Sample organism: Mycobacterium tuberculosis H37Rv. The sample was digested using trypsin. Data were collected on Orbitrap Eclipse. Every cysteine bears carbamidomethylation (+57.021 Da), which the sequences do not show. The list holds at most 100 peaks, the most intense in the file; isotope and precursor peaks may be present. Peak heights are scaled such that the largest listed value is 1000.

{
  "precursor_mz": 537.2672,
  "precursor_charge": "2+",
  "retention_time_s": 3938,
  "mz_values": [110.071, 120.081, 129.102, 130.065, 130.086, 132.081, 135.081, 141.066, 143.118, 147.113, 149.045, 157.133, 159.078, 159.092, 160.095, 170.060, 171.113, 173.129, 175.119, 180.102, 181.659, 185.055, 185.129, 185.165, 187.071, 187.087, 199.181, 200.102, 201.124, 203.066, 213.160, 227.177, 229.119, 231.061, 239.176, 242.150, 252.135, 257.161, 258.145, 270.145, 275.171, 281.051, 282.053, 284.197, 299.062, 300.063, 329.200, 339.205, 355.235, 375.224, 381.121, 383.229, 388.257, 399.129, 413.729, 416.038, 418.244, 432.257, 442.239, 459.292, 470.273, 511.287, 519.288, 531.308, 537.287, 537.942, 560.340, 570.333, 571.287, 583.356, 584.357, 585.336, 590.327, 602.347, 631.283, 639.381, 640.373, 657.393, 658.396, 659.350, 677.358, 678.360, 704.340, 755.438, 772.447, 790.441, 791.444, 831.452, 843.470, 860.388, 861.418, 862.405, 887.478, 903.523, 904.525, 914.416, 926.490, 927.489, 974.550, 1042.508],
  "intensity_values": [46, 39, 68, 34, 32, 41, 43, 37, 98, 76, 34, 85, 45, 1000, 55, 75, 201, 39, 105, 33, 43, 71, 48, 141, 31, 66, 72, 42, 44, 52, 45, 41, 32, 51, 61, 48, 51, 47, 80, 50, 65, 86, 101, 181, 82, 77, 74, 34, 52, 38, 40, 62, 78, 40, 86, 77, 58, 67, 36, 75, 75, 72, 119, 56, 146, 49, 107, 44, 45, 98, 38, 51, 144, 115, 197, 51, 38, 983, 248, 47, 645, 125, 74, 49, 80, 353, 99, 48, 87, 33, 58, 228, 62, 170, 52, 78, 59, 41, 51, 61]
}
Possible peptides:
1. DDWPTALQK (confidence 0.99)
Modifications: none
Molecular formula: C48H72N12O16
Theoretical neutral mass: 1072.5189 Da
Matched intensity: 37%
Bonds covered: 7 of 8
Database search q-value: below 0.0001
Observed mass: 1072.520 Da
Order not fixed by the main ion series: none
Labelled peaks:
y1: 147.113
y2: 275.171
y3: 388.257
y4: 459.292
y5: 560.340
y6: 657.393
y6++: 329.200
y7: 843.470
b2: 231.061
y1-H2O: 129.102
y1-NH3: 130.086
y2-H2O: 257.161
y2-NH3: 258.145
y6-H2O: 639.381
y6-NH3: 640.373
y7-NH3++: 413.729
b3-H2O: 399.129
a2: 203.066
int PTA-H2O: 252.135
int PTA: 270.145
int PTAL: 383.229
int PTALQ: 511.287
imm. W: 159.092
imm. W iso1: 160.095
y6 iso1: 658.396
Probable co-eluting peptide: VALLSATGSVR/2 at m/z 537.32, with b2 171.113, y1 175.119, b3 284.197, y4 418.244, y5 519.288, y6 590.327, y7 677.358, y8 790.441, y9 903.523